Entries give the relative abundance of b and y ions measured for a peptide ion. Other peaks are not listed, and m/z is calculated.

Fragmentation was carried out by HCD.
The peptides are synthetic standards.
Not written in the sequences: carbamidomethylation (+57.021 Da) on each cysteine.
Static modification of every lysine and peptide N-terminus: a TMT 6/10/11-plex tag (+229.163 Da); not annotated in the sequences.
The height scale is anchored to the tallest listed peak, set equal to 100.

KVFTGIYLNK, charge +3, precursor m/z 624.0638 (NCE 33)
294.218 : 11 "b1 2+", 302.205 : 2 "y3 2+", 343.752 : 21 "b2 2+", 376.276 : 21 "y1", 383.737 : 4 "y4 2+",
417.286 : 36 "b3 2+", 467.810 : 31 "b4 2+", 490.319 : 70 "y2", 496.321 : 66 "b5 2+", 552.863 : 100 "b6 2+",
587.428 : 6 "b1", 603.403 : 63 "y3", 634.394 : 99 "b7 2+", 686.497 : 2 "b2", 690.936 : 31 "b8 2+",
747.958 : 12 "b9 2+", 766.466 : 60 "y4", 833.565 : 4 "b3", 879.550 : 7 "y5", 934.613 : 3 "b4",
936.572 : 15 "y6", 991.634 : 6 "b5", 1037.619 : 11 "y7", 1104.718 : 10 "b6", 1184.688 : 5 "y8",
1267.781 : 5 "b7", 1283.756 : 2 "y9"

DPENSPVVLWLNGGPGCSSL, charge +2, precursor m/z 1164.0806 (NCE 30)
345.197 : 26 "b1", 466.197 : 6 "y4", 571.292 : 10 "b3", 620.271 : 95 "y6", 677.292 : 32 "y7",
685.335 : 16 "b4", 734.314 : 38 "y8", 772.367 : 39 "b5", 848.357 : 26 "y9", 869.420 : 3 "b6",
961.441 : 18 "y10", 968.489 : 44 "b7", 1067.557 : 76 "b8", 1147.520 : 21 "y11", 1180.641 : 100 "b9",
1260.604 : 7 "y12", 1359.673 : 2 "y13", 1366.720 : 43 "b10", 1479.804 : 33 "b11", 1593.847 : 18 "b12",
1650.869 : 7 "b13", 1707.890 : 14 "b14"

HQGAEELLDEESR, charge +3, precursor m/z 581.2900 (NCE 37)
175.119 : 12 "y1", 184.118 : 2 "b1 2+", 248.147 : 26 "b2 2+", 262.151 : 35 "y2", 276.658 : 100 "b3 2+",
312.177 : 49 "b4 2+", 367.229 : 44 "b1", 376.698 : 70 "b5 2+", 391.194 : 16 "y3", 441.219 : 91 "b6 2+",
495.288 : 18 "b2", 497.761 : 9 "b7 2+", 520.236 : 51 "y4", 552.309 : 20 "b3", 611.817 : 1 "b9 2+",
623.346 : 25 "b4", 635.263 : 83 "y5", 748.347 : 68 "y6", 752.389 : 23 "b5", 861.431 : 26 "y7",
881.431 : 35 "b6", 990.474 : 13 "y8", 994.516 : 7 "b7", 1119.516 : 6 "y9", 1190.554 : 2 "y10",
1247.575 : 2 "y11"

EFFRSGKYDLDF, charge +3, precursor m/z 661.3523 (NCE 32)
166.086 : 37 "y1", 281.113 : 37 "y2", 359.213 : 50 "b1", 405.229 : 50 "b4 2+", 506.281 : 100 "b2",
653.350 : 37 "b3", 738.888 : 25 "y10 2+", 794.930 : 37 "b9 2+", 812.422 : 62 "y11 2+", 908.985 : 12 "b11 2+",
1173.599 : 25 "y8"

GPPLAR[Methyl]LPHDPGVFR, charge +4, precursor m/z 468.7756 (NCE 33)
175.119 : 8 "y1", 287.192 : 100 "b1", 288.169 : 63 "y5 2+", 322.187 : 12 "y2", 345.682 : 4 "y6 2+",
384.244 : 66 "b2", 394.915 : 24 "b9 3+", 418.271 : 21 "b6 2+", 421.256 : 9 "y3", 433.257 : 82 "b10 3+",
465.608 : 2 "b11 3+", 474.813 : 58 "b7 2+", 478.277 : 46 "y4", 484.616 : 3 "b12 3+", 523.340 : 53 "b8 2+",
529.304 : 2 "y14 3+", 575.330 : 100 "y5", 591.869 : 25 "b9 2+", 594.381 : 25 "b4", 639.857 : 4 "y11 2+",
649.383 : 65 "b10 2+", 665.418 : 8 "b5", 690.357 : 35 "y6", 696.399 : 8 "y12 2+", 726.420 : 1 "b12 2+",
744.925 : 10 "y13 2+"